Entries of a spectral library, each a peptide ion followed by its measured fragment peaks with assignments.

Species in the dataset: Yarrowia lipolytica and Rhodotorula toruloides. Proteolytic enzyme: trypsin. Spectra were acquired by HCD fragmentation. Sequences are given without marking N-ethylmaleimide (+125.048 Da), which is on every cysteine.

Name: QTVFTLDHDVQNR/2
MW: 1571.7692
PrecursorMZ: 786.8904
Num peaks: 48
112.422 40
113.881 44
120.080 67 immonium F
124.791 54
129.101 111
136.075 57
147.112 149
154.559 70
175.119 75 y1
178.291 66
178.322 254
194.091 62
230.112 120 b2
234.143 146
247.238 76
276.155 89
282.813 78
311.171 69 b3-H2O
313.185 89
329.180 80 b3
331.196 999
386.201 220
430.192 201
444.279 103
447.043 75
516.290 126 y4
523.241 84
545.207 72
584.131 65
622.805 186 y10²⁺
631.323 78 y5
672.344 209 y11²⁺
673.314 132
722.866 103 y12²⁺
758.412 110
768.384 433 y6
769.376 259
777.884 356 p-H2O²⁺
778.376 833 p-NH3²⁺
883.401 351 y7
903.450 483
916.440 301
972.982 186
996.483 280 y8
1097.533 230 y9
1244.606 248 y10
1343.682 155 y11
1519.000 78
Est. probability: 0.99

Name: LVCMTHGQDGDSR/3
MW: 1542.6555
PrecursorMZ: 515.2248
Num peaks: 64
110.070 101 immonium H
129.101 41
136.074 154
147.112 35
157.096 74
173.127 35
175.118 46 y1
178.313 31
185.091 70
185.164 412 a2
199.179 35
207.112 173
213.159 105 b2
223.154 47
235.106 54
238.118 34
254.112 29
260.196 36
262.150 303 y2
284.106 30
332.109 41
414.713 67
434.198 58 y4
434.482 74
434.734 50
436.185 110 y8²⁺
451.738 48
451.988 45
458.730 35
471.255 50
486.709 104 y9²⁺
497.231 43
505.762 29
546.625 40
549.228 35 y5
552.228 77 y10²⁺
578.975 132
583.801 41
591.308 30
598.208 29 internal-CMTH
607.986 51
657.253 74 y11-H2O²⁺
660.302 29
666.257 999 y11²⁺
674.345 30
675.856 30
686.778 41
715.792 283 y12²⁺
719.375 153
734.306 195 y7
775.916 73
777.356 37
778.355 83
802.407 88
819.431 137
867.951 30
871.363 87 y8
892.476 37
898.318 28
931.390 45
972.411 76 y9
1029.528 33
1070.364 145
1169.425 34
Est. probability: 0.99

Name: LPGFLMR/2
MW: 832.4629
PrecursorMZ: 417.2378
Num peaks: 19
120.080 11 immonium F
127.085 13 internal-PG-CO
155.080 56 internal-PG
175.118 43 y1
183.148 61 a2
211.143 33 b2
289.131 12 y2-NH3
302.149 28 internal-PGF
306.158 27 y2
318.179 12 internal-GFL
360.695 999 y6²⁺
360.734 16
387.238 16 a4
415.233 14 b4
419.242 60 y3
566.311 110 y4
623.332 533 y5
720.384 300 y6
734.369 28
Est. probability: 0.99